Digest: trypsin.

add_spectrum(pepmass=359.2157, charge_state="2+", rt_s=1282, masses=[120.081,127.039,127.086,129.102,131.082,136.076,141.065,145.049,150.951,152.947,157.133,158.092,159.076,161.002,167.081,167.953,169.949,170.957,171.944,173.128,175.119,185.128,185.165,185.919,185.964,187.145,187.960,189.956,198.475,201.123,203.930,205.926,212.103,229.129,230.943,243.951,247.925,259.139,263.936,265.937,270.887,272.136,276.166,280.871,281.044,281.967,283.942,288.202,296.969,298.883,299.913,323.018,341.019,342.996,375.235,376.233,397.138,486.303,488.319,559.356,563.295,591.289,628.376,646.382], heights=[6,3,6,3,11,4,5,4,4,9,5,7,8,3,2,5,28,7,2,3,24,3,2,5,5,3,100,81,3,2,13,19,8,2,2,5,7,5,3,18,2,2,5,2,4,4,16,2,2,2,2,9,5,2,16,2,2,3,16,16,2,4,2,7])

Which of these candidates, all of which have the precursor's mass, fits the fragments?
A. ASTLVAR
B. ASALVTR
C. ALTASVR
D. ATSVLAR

It is B, ASALVTR.

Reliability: 99%
Labelled peaks:
a2	131.082
b2-H2O	141.065
y1-NH3	158.092
b2	159.076
y1	175.119
b3-H2O	212.103
y2-NH3	259.139
y2	276.166
y3	375.235
y4	488.319
y5	559.356
y6-H2O	628.376
y6	646.382